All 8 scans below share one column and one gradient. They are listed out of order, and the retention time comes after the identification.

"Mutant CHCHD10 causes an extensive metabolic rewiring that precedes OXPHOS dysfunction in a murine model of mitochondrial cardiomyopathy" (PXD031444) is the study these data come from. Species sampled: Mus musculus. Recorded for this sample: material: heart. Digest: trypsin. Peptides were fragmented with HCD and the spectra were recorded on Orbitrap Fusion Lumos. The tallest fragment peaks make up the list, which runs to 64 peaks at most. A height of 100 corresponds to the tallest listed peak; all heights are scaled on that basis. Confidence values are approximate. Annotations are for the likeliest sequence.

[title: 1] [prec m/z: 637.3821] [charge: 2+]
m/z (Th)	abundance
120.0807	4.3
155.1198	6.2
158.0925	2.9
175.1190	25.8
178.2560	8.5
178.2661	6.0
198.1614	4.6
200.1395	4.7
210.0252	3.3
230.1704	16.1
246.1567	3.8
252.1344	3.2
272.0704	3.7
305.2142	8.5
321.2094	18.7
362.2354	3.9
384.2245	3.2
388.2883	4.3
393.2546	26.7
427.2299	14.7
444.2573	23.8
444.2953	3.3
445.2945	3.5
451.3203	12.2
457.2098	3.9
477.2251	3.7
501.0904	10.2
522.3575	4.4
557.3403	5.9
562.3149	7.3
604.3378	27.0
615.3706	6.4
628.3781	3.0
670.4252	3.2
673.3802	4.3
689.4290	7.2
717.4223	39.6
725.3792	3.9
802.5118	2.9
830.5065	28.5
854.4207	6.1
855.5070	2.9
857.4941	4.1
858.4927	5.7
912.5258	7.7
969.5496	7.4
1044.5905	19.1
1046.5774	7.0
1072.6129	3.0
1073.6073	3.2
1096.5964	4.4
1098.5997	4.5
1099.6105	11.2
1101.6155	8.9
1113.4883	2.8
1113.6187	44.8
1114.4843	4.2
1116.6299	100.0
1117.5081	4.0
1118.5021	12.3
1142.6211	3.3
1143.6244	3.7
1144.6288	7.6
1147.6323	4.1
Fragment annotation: 175.1190 (y1+ +R), 246.1567 (y2+ +A), 444.2573 (y4+ +PT), 557.3403 (y5+ +I), 670.4252 (y6+ +I), 855.5070 (y8+ +GQ), 912.5258 (y9+ +G), 362.2354 (b1+ +[TMTpro]-G), 604.3378 (b4+ +GGQ), 717.4223 (b5+ +I), 830.5065 (b6+ +I), 158.0925 (y1-NH3+), 427.2299 (y4-NH3+), 689.4290 (a5+), 802.5118 (a6+), 628.3781 (prec-H2O++), 305.2142 (cleaved tag)
Likeliest peptide: [TMTpro]-GGGQIIPTAR (confidence 0.99)
tR = 31.7 min

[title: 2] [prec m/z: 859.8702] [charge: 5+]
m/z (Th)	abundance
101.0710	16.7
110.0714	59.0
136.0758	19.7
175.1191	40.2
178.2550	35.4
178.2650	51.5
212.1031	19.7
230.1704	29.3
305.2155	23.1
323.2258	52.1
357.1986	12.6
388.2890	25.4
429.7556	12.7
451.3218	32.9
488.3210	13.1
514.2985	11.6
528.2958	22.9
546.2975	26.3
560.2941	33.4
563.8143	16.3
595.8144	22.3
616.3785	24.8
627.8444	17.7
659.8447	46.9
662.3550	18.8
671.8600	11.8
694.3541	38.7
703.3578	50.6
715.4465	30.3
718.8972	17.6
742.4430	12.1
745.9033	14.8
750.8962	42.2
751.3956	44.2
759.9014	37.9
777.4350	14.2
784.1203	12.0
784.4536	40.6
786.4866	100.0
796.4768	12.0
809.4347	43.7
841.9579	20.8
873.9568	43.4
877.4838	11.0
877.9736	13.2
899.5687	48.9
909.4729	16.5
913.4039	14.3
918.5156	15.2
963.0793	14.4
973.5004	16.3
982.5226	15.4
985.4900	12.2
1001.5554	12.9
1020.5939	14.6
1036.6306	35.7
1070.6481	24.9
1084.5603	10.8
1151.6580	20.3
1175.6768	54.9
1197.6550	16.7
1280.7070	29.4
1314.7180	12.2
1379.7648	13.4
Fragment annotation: 175.1191 (y1+ +R), 488.3210 (y4+ +SLI), 616.3785 (y5+ +Q), 715.4465 (y6+ +V), 786.4866 (y7+ +A), 899.5687 (y8+ +L), 1036.6306 (y9+ +H), 1151.6580 (y10+ +D), 1280.7070 (y11+ +E), 1379.7648 (y12+ +V), 963.0793 (y14++ +K[TMTpro]L), 1020.5939 (y15++ +D), 1175.6768 (y18++ +PNV), 784.1203 (y18+++), 982.5226 (b7+), 560.2941 (b8++ +H), 595.8144 (b9++ +A), 659.8447 (b10++ +Q), 703.3578 (b11++ +S), 759.9014 (b12++ +L), 809.4347 (b13++ +V), 873.9568 (b14++ +E), 909.4729 (b15++ +A), 973.5004 (b16++ +Q), 694.3541 (b11-H2O++), 750.8962 (b12-H2O++), 212.1031 (int PN), 101.0710 (immonium Q), 110.0714 (immonium H), 305.2155 (cleaved tag), 751.3956 (b12-H2O++ M+1)
Likeliest peptide: [TMTpro]-SSLATM[Oxidation]AHAQSLVEAQPNVDK[TMTpro]LVEDHLAVQSLIR (confidence 0.99)
tR = 75.1 min

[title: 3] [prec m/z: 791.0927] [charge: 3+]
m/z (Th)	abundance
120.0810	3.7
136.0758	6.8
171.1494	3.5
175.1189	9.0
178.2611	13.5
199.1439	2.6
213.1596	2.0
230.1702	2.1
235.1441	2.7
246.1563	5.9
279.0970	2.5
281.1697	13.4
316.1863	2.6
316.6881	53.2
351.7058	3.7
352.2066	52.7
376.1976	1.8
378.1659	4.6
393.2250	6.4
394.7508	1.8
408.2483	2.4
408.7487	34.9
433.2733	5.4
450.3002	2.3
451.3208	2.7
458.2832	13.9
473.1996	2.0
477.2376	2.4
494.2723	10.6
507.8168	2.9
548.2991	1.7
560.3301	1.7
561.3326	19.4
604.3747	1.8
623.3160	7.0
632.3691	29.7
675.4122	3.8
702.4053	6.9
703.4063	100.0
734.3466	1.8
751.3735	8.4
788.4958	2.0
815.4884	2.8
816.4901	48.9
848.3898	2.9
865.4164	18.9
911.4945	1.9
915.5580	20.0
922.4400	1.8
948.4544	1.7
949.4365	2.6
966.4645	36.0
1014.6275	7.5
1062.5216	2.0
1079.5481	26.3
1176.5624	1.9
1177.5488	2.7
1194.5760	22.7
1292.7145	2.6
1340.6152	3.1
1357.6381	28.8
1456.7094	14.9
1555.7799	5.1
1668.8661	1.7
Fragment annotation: 175.1189 (y1+ +R), 246.1563 (y2+ +A), 393.2250 (y3+ +F), 494.2723 (y4+ +T), 623.3160 (y5+ +E), 751.3735 (y6+ +Q), 865.4164 (y7+ +N), 966.4645 (y8+ +T), 1079.5481 (y9+ +I), 1194.5760 (y10+ +D), 1357.6381 (y11+ +Y), 1456.7094 (y12+ +V), 1555.7799 (y13+ +V), 1668.8661 (y14+ +I), 433.2733 (b2+ +[TMTpro]-GA), 561.3326 (b3+ +Q), 632.3691 (b4+ +A), 703.4063 (b5+ +A), 816.4901 (b6+ +I), 915.5580 (b7+ +V), 1014.6275 (b8+ +V), 1292.7145 (b10+ +YD), 734.3466 (y6-NH3+), 848.3898 (y7-NH3+), 948.4544 (y8-H2O+), 949.4365 (y8-NH3+), 1062.5216 (y9-NH3+), 1176.5624 (y10-H2O+), 1177.5488 (y10-NH3+), 1340.6152 (y11-NH3+), 604.3747 (a4+), 675.4122 (a5+), 788.4958 (a6+), 171.1494 (int VV-CO), 199.1439 (int VV), 213.1596 (int IV), 279.0970 (int YD), 378.1659 (int VYD), 473.1996 (int TNQE), 477.2376 (int VVYD), 120.0810 (immonium F), 136.0758 (immonium Y)
Likeliest peptide: [TMTpro]-GAQAAIVVYDITNQETFAR (confidence 0.99)
tR = 88.1 min

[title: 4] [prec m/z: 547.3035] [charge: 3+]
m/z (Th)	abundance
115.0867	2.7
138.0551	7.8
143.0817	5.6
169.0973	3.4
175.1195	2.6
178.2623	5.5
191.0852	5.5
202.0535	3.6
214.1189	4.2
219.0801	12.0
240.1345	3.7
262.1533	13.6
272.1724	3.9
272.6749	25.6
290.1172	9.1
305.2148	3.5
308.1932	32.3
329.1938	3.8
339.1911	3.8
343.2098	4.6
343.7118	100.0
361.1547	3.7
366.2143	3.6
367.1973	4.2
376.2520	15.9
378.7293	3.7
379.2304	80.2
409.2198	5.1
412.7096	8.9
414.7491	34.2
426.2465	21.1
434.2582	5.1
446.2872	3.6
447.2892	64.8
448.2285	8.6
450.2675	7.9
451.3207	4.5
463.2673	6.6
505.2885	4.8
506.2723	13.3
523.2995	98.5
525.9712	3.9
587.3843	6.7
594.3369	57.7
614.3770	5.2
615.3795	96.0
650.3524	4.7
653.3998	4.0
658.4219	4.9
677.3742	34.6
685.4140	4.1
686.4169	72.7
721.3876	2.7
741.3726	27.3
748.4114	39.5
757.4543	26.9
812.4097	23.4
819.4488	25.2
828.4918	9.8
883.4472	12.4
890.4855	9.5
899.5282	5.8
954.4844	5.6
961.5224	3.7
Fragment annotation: 175.1195 (y1+ +R), 272.1724 (y2+ +P), 329.1938 (y3+ +G), 426.2465 (y4+ +P), 523.2995 (y5+ +P), 262.1533 (y5++), 594.3369 (y6+ +A), 741.3726 (y7+ +M[Oxidation]), 812.4097 (y8+ +A), 883.4472 (y9+ +A), 954.4844 (y10+ +A), 376.2520 (b1+ +[TMTpro]-A), 447.2892 (b2+ +A), 615.3795 (b4+ +PA), 686.4169 (b5+ +A), 757.4543 (b6+ +A), 828.4918 (b7+ +A), 899.5282 (b8+ +A), 409.2198 (y4-NH3+), 506.2723 (y5-NH3+), 677.3742 (y7-CH4SO+), 748.4114 (y8-CH4SO+), 819.4488 (y9-CH4SO+), 890.4855 (y10-CH4SO+), 961.5224 (y11-CH4SO+), 587.3843 (a4+), 658.4219 (a5+), 525.9712 (prec-CH4SO+++), 115.0867 (int AA-CO), 143.0817 (int AA), 169.0973 (int AP), 191.0852 (int AM[Oxidation]-CO), 214.1189 (int AAA), 219.0801 (int AM[Oxidation]), 240.1345 (int APA), 290.1172 (int AAM[Oxidation]), 361.1547 (int AAAM[Oxidation]), 305.2148 (cleaved tag)
Likeliest peptide: [TMTpro]-AAPAAAAAM[Oxidation]APPGPR (confidence 0.99)
tR = 25.3 min

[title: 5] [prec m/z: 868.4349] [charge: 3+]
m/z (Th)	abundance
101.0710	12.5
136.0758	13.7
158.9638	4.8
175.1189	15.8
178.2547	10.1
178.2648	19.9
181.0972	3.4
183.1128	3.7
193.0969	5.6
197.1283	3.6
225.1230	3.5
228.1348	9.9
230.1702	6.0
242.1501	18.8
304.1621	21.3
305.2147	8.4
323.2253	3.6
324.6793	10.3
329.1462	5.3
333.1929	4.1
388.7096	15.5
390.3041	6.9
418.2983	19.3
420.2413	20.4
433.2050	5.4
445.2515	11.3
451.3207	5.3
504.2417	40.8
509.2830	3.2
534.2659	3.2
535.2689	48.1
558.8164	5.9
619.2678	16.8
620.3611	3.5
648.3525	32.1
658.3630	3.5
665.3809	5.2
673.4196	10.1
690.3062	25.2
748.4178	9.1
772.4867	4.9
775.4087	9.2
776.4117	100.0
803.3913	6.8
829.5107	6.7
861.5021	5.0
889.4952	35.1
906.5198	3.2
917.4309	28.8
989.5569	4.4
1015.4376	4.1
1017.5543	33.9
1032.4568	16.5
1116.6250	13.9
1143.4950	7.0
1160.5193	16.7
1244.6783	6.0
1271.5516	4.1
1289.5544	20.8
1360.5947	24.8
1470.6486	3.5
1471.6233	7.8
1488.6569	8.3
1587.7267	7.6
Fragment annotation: 175.1189 (y1+ +R), 304.1621 (y2+ +E), 433.2050 (y3+ +E), 504.2417 (y4+ +A), 619.2678 (y5+ +D), 690.3062 (y6+ +A), 803.3913 (y7+ +L), 917.4309 (y8+ +N), 1032.4568 (y9+ +D), 1160.5193 (y10+ +Q), 1289.5544 (y11+ +E), 1360.5947 (y12+ +A), 1488.6569 (y13+ +Q), 1587.7267 (y14+ +V), 1015.4376 (y9-NH3+), 1143.4950 (y10-NH3+), 1271.5516 (y11-H2O+), 1470.6486 (y13-H2O+), 1471.6233 (y13-NH3+), 329.1462 (int QAE), 101.0710 (immonium Q), 305.2147 (cleaved tag)
Likeliest peptide: [TMTpro]-NDLQLQVQAEQDNLADAEER (confidence 0.98)
tR = 61.5 min

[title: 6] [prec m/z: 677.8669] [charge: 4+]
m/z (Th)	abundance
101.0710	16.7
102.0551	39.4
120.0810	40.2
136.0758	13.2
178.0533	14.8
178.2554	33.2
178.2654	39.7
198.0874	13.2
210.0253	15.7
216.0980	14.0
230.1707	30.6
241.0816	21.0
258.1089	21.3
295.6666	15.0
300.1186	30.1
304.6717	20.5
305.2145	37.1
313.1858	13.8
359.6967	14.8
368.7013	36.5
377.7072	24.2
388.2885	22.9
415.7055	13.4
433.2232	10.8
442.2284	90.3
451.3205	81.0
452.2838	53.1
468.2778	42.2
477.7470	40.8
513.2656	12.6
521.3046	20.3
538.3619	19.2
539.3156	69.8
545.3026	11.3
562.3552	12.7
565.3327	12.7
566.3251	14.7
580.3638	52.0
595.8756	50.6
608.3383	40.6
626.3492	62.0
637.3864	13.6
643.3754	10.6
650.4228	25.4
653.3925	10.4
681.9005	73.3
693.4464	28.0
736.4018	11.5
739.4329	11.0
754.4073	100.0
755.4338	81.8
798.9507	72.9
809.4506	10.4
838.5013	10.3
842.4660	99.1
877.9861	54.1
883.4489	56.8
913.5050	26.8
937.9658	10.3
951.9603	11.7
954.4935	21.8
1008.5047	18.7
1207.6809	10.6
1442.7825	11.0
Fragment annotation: 451.3205 (y1+ +K[TMTpro]), 580.3638 (y2+ +E), 693.4464 (y3+ +I), 538.3619 (y6++ +RLL), 595.8756 (y7++ +D), 653.3925 (y8++ +D), 681.9005 (y9++ +G), 755.4338 (y10++ +F), 798.9507 (y11++ +S), 842.4660 (y12++ +S), 877.9861 (y13++ +A), 913.5050 (y14++ +A), 452.2838 (b1+ +[TMTpro]-F), 539.3156 (b2+ +S), 626.3492 (b3+ +S), 754.4073 (b4+ +Q), 883.4489 (b5+ +E), 954.4935 (b6+ +A), 951.9603 (b15++), 1008.5047 (b16++ +L), 562.3552 (y2-H2O+), 521.3046 (b2-H2O+), 608.3383 (b3-H2O+), 736.4018 (b4-H2O+), 198.0874 (int SQ-H2O), 216.0980 (int SQ), 258.1089 (int QE), 101.0710 (immonium Q), 102.0551 (immonium E), 120.0810 (immonium F), 305.2145 (cleaved tag)
Likeliest peptide: [TMTpro]-FSSQEAASSFGDDRLLIEK[TMTpro] (confidence 0.99)
tR = 72.5 min

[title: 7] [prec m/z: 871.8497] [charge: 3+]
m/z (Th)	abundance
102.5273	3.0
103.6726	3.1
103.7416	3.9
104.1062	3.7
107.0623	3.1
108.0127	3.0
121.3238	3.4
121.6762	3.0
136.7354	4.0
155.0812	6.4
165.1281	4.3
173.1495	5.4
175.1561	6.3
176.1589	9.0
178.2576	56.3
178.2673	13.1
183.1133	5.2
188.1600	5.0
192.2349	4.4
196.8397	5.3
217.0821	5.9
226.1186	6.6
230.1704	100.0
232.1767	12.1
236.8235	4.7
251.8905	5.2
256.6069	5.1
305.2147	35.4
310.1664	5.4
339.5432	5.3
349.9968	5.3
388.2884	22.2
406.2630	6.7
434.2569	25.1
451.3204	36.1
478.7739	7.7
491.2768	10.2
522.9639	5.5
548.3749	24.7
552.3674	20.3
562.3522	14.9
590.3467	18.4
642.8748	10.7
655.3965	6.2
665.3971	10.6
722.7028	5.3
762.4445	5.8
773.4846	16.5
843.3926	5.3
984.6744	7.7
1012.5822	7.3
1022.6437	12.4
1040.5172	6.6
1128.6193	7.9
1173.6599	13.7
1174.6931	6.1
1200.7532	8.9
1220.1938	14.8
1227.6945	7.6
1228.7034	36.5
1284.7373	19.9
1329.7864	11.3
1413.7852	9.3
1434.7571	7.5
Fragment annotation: 451.3204 (y1+ +K[TMTpro]), 552.3674 (y2+ +T), 984.6744 (y3+ +K[TMTpro]), 1200.7532 (y5+ +SE), 1329.7864 (y6+ +E), 665.3971 (y6++), 434.2569 (b1+ +[TMTpro]-E), 491.2768 (b2+ +G), 590.3467 (b3+ +V), 1022.6437 (b4+ +K[TMTpro]), 1284.7373 (b6+ +FD), 642.8748 (b6++), 1413.7852 (b7+ +E), 406.2630 (a1+), 562.3522 (a3+), 305.2147 (cleaved tag)
Likeliest peptide: [TMTpro]-EGVK[TMTpro]FDESEK[TMTpro]TK[TMTpro] (confidence 0.99)
tR = 38.9 min

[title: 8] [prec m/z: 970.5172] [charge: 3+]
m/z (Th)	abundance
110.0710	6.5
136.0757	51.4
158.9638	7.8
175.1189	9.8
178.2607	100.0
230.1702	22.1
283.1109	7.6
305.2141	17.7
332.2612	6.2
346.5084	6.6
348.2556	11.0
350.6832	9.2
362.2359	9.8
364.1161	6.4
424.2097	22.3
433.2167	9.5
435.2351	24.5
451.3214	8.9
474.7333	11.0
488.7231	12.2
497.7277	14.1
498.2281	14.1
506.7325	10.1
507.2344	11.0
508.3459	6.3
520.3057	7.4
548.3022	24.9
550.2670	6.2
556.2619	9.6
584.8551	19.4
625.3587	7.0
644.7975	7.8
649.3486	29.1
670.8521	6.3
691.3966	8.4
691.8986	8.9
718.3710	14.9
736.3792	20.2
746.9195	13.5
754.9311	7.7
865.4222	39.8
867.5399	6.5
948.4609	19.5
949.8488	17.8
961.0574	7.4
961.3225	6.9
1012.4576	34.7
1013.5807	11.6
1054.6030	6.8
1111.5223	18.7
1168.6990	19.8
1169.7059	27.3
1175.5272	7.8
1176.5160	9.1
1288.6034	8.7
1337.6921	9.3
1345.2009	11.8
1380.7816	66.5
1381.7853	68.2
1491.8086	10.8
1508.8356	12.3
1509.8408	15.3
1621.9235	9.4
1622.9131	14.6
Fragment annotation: 175.1189 (y1+ +R), 435.2351 (y3+ +PY), 867.5399 (y4+ +K[TMTpro]), 1168.6990 (y7+ +TSI), 584.8551 (y7++), 1380.7816 (y9+ +PD), 1508.8356 (y10+ +Q), 754.9311 (y10++), 1621.9235 (y11+ +I), 362.2359 (b1+ +[TMTpro]-G), 548.3022 (b3+ +GE), 649.3486 (b4+ +T), 736.3792 (b5+ +S), 865.4222 (b6+ +E), 1012.4576 (b7+ +M[Oxidation]), 1175.5272 (b8+ +Y), 1288.6034 (b9+ +L), 1491.8086 (y10-NH3+), 718.3710 (b5-H2O+), 948.4609 (b7-CH4SO+), 1111.5223 (b8-CH4SO+), 1337.6921 (b10-CH4SO+), 520.3057 (a3+), 364.1161 (int SEM[Oxidation]), 136.0757 (immonium Y), 305.2141 (cleaved tag), 1169.7059 (y7+ M+1), 1381.7853 (y9+ M+1), 1509.8408 (y10+ M+1), 1622.9131 (y11+ M+1)
Likeliest peptide: [TMTpro]-GGETSEM[Oxidation]YLIQPDTSIK[TMTpro]PYR (confidence 0.99)
tR = 58.7 min